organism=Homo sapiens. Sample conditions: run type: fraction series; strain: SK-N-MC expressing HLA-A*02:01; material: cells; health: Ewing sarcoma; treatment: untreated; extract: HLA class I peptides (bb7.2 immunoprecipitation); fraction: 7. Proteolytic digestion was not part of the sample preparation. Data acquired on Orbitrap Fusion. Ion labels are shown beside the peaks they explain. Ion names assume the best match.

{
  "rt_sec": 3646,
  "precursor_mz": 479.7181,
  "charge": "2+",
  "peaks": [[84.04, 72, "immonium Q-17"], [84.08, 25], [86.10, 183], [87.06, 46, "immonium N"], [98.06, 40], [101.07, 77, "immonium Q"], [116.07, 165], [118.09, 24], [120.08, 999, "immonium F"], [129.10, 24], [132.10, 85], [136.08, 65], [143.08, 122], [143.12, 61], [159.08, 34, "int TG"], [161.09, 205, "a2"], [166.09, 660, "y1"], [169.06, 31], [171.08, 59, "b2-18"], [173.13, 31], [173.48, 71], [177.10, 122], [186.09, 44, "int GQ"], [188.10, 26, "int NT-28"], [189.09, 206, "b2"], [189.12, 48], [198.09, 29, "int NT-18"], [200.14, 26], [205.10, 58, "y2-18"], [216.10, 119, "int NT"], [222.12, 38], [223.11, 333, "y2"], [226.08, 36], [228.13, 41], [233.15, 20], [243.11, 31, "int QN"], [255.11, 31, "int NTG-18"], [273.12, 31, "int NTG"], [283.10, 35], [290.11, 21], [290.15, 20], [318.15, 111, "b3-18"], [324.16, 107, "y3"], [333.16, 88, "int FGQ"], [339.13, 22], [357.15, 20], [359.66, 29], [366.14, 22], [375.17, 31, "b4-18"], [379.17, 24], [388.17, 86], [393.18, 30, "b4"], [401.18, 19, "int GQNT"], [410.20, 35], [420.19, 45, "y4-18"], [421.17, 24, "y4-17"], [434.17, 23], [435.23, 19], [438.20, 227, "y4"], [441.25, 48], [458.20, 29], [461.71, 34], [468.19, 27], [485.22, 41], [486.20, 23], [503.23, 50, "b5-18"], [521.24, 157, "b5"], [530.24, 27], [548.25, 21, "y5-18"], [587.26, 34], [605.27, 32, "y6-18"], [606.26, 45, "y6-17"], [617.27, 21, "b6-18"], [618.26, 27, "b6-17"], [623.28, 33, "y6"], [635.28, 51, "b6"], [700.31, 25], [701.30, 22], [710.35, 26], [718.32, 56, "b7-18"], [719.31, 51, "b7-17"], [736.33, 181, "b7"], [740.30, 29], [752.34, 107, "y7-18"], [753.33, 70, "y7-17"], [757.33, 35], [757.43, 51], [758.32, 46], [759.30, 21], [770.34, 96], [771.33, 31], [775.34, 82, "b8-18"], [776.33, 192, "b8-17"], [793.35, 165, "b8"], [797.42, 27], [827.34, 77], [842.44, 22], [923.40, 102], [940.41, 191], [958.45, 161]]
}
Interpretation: STFGQNTGF - 99%
Modifications: none
Precursor error: +2.5 ppm
Matched intensity: 64%
Source protein: Nuclear pore complex protein Nup98-Nup96 (NUP98, P52948)
Position in protein: 21-29
Precursor neutral mass: 957.422 Da
Order not shown by the fragments: S1-T2